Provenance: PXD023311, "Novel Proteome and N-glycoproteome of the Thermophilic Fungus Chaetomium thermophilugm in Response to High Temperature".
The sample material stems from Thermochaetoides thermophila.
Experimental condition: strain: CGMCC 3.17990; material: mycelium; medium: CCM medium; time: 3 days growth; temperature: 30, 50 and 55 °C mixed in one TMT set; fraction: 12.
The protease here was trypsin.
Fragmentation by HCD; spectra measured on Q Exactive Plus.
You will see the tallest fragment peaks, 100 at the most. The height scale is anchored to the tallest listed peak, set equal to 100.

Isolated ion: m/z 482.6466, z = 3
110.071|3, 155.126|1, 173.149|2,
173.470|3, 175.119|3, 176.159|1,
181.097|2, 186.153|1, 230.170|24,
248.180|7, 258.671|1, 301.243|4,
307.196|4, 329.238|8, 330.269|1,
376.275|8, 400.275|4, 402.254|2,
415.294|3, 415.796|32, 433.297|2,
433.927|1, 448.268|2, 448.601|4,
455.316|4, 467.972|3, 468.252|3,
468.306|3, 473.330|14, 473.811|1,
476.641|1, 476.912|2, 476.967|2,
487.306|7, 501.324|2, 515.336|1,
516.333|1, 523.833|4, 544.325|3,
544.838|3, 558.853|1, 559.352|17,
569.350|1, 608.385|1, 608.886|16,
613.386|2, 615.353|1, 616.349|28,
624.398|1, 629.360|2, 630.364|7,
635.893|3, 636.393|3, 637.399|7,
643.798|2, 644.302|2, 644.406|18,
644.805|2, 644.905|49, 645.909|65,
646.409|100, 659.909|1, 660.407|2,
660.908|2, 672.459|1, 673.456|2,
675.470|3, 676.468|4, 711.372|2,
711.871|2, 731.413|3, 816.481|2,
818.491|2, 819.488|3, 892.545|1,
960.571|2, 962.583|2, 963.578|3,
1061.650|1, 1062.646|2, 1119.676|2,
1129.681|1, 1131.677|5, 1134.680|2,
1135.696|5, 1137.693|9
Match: (tmt)-VATDK(tmt)PK(tmt)
Confidence: firm, 99%
PTMs: a TMT 6/10/11-plex tag on the N-terminus, a TMT 6/10/11-plex tag on K5 and a TMT 6/10/11-plex tag on K7; Formula: C57[13C]12H119N12[15N]3O17; Calculated mass: 1444.9222 Da; Matched intensity: 28%; From protein: UDP-galactopyranose mutase-like protein (CTHT_0002740, G0RZF1); Species: Chaetomium thermophilum; Neutral mass: 1444.918 Da
Ions assigned:
  415.80 y3²⁺
  616.35 b4
  230.17 intact tag
  559.35 y6²⁺
  473.33 y2
  329.24 b1
  376.28 y1
  487.31 b5²⁺
  301.24 a1
  523.83 y5²⁺
  455.32 y2-H2O
  400.28 b2
  476.97 precursor-NH3³⁺
  501.32 b3
  476.64 precursor-H2O³⁺